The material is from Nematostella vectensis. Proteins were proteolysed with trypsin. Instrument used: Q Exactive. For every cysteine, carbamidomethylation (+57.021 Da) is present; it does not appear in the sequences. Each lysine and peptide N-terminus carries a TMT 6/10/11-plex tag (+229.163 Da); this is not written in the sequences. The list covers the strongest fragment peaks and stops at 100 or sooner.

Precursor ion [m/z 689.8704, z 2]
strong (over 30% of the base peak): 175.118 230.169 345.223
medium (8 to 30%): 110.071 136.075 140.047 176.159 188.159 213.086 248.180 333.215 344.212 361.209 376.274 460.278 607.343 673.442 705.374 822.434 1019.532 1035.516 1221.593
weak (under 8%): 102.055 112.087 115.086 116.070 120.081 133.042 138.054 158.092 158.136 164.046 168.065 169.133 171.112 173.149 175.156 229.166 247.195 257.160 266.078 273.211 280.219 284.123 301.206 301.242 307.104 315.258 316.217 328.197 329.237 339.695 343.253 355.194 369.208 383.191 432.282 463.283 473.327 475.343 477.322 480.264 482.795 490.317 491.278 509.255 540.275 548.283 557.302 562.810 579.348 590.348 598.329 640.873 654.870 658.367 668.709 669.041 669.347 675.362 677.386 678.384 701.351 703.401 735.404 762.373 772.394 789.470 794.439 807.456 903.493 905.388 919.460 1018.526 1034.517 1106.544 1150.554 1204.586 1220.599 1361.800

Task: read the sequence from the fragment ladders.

From precursor m/z 689.8704 and charge 2+, the neutral mass comes to 1377.726 Da.

y ladder, starting at 19.018 for water plus a proton, read from the C-terminus:
y1 175.118: +156.100 = R
y3 345.223: +170.105 = a gap that could be A + V, or G + L/I
y5 557.302: +212.079 = a gap that could be D + P
y7 701.351: +144.049 = a gap that could be G + S
y8 772.394: +71.043 = A
y9 919.460: +147.066 = F
y10 1018.526: +99.066 = V
The gap from the last y ion to the whole peptide (MH+) is 360.21, which corresponds to M with the terminal +229.16

The b ladder begins at 1.007 (a proton) and is read from the N-terminus:
b1 361.209: +360.202 = M with the terminal +229.16
b2 460.278: +99.069 = V
b3 607.343: +147.065 = F
b4 678.384: +71.041 = A
b5 735.404: +57.020 = G
b6 822.434: +87.030 = S
b8 1034.517: +212.083 = a gap that could be D + P
Whole peptide (MH+, less water) minus the last b ion: 326.21 = residues left unassigned

So far the sequence reads MVFAGS[gap 212.083][gap 170.105]R, with masses in place of the unread parts.

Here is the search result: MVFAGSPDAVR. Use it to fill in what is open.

212.083: PD, 212.080 by calculation
170.105: AV, 170.106 by calculation
Whole peptide: calculated 1377.728 Da, measured 1377.726.

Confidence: 0.99
Fragment assignments: 112.087 (imm(R-NH3)) | 120.081 (imm(F)) | 158.092 (y(1)-NH3) | 175.118 (y(1)) | 230.169 (whole tag) | 257.160 (y(2)-NH3) | 284.123 (internal-PDA) | 328.197 (y(3)-NH3) | 333.215 (a(1)) | 345.223 (y(3)) | 361.209 (b(1)) | 383.191 (internal-PDAV) | 432.282 (a(2)) | 460.278 (b(2)) | 540.275 (y(5)-NH3) | 557.302 (y(5)) | 579.348 (a(3)) | 607.343 (b(3)) | 678.384 (b(4)) | 701.351 (y(7)) | 735.404 (b(5)) | 772.394 (y(8)) | 794.439 (a(6)) | 822.434 (b(6)) | 919.460 (y(9)) | 1018.526 (y(10)) | 1034.517 (b(8))